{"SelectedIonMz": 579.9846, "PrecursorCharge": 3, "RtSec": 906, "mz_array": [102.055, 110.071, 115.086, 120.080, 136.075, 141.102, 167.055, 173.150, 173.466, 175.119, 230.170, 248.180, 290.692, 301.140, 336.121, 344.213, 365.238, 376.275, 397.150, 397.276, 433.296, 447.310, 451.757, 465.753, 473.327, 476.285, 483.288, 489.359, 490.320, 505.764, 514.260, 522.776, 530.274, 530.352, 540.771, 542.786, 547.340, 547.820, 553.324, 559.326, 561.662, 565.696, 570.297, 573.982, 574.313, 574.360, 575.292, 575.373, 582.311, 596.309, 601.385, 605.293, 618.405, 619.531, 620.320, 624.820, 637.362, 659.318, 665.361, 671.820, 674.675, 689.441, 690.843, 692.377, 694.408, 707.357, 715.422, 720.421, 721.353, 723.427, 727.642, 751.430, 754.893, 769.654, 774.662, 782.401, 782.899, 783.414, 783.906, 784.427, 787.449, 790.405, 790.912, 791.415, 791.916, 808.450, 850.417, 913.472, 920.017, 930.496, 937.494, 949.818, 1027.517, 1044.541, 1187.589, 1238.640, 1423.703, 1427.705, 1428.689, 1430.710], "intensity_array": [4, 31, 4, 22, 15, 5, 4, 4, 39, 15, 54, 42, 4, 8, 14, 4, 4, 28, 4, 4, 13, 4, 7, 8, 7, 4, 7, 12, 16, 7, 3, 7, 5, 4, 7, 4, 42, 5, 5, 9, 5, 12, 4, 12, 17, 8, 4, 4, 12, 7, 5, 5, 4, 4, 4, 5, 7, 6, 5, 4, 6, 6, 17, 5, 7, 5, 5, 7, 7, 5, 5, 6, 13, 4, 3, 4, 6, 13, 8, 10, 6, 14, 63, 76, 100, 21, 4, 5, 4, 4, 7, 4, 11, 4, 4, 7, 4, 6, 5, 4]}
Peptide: [+229.1629]-NRPGFEGGFGGGK[+229.1629] [0.99]
Mods: a TMT 6/10/11-plex tag on the N-terminus and a TMT 6/10/11-plex tag on K13
Monoisotopic mass: 1736.9364 Da
Precursor error: -2.5 ppm
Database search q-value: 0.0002
Organism: Chaetomium thermophilum
Matched peaks: Imm-E at 102.055, Imm-F at 120.080, whole tag at 230.170, b1 at 344.213, y1 at 376.275, y2 at 433.296, b6 2+ at 465.753, b2-NH3 at 483.288, y3 at 490.320, b8-NH3 2+ at 514.260, b8 2+ at 522.776, y9 2+ at 542.786, y4 at 547.340, precursor-H2O 3+ at 573.982, precursor-NH3 3+ at 574.313, b9 2+ at 596.309, b10 2+ at 624.820, b4-NH3 at 637.362, y5 at 694.408, y6 at 751.430, b5-NH3 at 784.427, y7 at 808.450, b6-NH3 at 913.472, b6 at 930.496, y8 at 937.494, b8-NH3 at 1027.517, b8 at 1044.541, y11 at 1238.640

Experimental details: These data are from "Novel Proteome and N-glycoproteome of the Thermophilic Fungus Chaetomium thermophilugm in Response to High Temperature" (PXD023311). The sample is from Thermochaetoides thermophila. Sample conditions: strain: CGMCC 3.17990; material: mycelium; medium: CCM medium; time: 3 days growth; temperature: 30, 50 and 55 °C mixed in one TMT set; fraction: 15. Protease used: trypsin. Run on Q Exactive Plus, fragmented with HCD.